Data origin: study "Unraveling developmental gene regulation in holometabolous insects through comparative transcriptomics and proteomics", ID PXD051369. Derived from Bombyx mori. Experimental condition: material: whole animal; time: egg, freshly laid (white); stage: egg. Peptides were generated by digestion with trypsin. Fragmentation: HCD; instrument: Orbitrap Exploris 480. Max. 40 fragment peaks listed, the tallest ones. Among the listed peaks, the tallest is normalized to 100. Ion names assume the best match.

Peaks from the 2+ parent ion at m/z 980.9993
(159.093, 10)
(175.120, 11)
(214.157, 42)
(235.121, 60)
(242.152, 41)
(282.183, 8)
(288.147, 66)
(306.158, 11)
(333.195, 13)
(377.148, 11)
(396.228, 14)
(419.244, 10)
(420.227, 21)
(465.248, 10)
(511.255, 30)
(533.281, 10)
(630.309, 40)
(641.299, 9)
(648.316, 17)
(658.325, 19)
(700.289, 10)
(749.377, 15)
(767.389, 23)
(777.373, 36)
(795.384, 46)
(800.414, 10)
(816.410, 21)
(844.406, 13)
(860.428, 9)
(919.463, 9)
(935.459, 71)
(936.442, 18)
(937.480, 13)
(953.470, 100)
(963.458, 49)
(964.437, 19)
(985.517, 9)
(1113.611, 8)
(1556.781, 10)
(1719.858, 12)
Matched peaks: y2 333.195 | y3 420.227 | y8 985.517 | y9 1113.611 | y14 1556.781 | y15 1719.858 | y15++ 860.428 | b2 242.152 | a2 214.157 | imm(W) 159.093
Leading candidate: [+57.0215]-IAYGDGVDKHTDLVSWK, 0.35; else none of these, 0.65
Neutral mass: 1959.984 Da